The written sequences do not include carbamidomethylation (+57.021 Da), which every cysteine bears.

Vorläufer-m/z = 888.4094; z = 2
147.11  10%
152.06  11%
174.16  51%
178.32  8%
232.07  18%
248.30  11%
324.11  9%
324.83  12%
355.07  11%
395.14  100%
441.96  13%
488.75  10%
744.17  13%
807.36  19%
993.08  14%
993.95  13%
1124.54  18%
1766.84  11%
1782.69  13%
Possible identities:
* CAYVASGLFDLGCSQK	90%
Modified residues: only the fixed ones; Monoisotopic mass: 1774.8018 Da; Mass error: +1.4 ppm; Explained intensity: 45%; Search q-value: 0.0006; From protein: Chitin-binding domain protein cbd-1 (cbd-1, O45599); Position in protein: 785-800; Species: Caenorhabditis elegans; Residues the ladder does not order: C1-A2, V4-S6, G7-F9, D10-Q15
Assignments: 147.11 y1 | 232.07 b2 | 395.14 b3 | 807.36 y7 | 1124.54 y10

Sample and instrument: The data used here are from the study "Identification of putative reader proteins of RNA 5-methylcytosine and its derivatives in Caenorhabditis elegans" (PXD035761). The sample was obtained from Caenorhabditis elegans. Conditions of this sample: material: whole worm lysate, RNA bait pulldown; time: gravid adult; medium: NGM plates with E. coli HB101. The peptides come from proteins digested with trypsin. Tandem mass spectra were obtained on Q Exactive. Multiply charged fragments may be listed at their singly charged m/z, since the data were charge-deconvoluted.